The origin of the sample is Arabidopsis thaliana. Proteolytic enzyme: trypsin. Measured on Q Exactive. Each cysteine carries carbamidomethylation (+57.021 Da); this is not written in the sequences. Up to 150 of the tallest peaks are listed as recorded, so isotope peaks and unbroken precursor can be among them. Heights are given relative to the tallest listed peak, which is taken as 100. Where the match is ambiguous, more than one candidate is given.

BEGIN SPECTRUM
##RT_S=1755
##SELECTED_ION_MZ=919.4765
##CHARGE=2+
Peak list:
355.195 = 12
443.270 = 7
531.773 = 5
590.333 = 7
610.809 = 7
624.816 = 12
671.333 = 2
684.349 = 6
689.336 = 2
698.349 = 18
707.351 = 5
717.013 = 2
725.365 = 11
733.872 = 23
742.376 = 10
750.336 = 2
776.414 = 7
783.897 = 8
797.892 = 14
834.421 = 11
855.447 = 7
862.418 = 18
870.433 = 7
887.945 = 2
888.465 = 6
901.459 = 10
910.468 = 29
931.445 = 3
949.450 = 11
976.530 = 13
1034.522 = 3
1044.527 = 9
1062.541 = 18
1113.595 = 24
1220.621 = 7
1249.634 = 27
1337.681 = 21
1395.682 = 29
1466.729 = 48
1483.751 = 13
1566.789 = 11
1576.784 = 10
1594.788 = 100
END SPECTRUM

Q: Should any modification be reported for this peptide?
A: None.

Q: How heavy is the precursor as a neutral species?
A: Computed: 1836.938 Da. Method: (m/z − 1.00728) × 2.

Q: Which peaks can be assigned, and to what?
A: 355.20 b4-H2O, 443.27 y4, 531.77 b10²⁺, 590.33 y5, 624.82 b11²⁺, 689.34 b12-H2O²⁺, 698.35 b12²⁺, 707.35 b7-H2O, 725.37 b7, 733.87 b13²⁺, 776.41 y6, 783.90 y13²⁺, 797.89 b14²⁺, 834.42 y14²⁺, 862.42 b8, 910.47 prec-H2O²⁺, 931.45 b9-H2O, 949.45 b9, 976.53 y8, 1044.53 b10-H2O, 1062.54 b10, 1113.60 y9, 1337.68 y11, 1395.68 b12, 1466.73 b13, 1566.79 y13, 1576.78 b14-H2O, 1594.79 b14

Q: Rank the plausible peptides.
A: LGTTQSHHSLWFAQPK
Chance of being right: 99%

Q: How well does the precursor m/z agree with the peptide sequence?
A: Since the calculated m/z is 919.4708, the error works out to +6.2 ppm.